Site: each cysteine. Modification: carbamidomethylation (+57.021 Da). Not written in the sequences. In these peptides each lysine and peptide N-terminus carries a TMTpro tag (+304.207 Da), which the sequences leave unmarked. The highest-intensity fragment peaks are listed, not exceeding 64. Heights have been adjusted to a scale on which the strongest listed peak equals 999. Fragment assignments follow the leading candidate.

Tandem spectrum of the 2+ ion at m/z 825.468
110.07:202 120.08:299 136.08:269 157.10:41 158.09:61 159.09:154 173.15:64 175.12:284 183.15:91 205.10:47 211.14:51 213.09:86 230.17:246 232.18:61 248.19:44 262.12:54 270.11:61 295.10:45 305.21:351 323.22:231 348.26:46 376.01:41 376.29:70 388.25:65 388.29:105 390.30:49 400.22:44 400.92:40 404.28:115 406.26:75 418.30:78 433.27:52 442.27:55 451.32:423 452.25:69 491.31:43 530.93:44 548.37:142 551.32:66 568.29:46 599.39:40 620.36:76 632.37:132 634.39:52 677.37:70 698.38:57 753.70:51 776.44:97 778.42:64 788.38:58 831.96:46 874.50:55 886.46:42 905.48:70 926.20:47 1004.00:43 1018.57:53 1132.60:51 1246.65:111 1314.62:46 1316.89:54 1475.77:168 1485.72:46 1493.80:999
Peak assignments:
175.12 → y1
677.37 → y6
776.44 → y7
905.48 → y8
1018.57 → y9
1132.60 → y10
1246.65 → y12
404.28 → b1
632.37 → b4
874.50 → b6
158.09 → y1-NH3
376.29 → a1
120.08 → immonium F
305.21 → intact tag
Interpretation: VGGNIEVLGFNAR, 0.99
Modified residues: only the fixed ones
Molecular formula: C67[13C]7H121N19[15N]2O21
Explained intensity: 26%
Bonds covered: 7 of 12
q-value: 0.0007
Order not fixed by the main ion series: L8-A12

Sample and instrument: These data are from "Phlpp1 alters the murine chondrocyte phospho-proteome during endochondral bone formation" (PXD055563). The sample analysed here came from Mus musculus. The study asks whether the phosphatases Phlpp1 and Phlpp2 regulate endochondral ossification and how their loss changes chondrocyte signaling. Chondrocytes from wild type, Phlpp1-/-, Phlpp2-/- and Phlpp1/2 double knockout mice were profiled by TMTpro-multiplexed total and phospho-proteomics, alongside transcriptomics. Experimental condition: material: chondrocytes; extract: total protein (unenriched); fraction: 10. Peptides were generated by digestion with trypsin. Instrument = Orbitrap Fusion Lumos.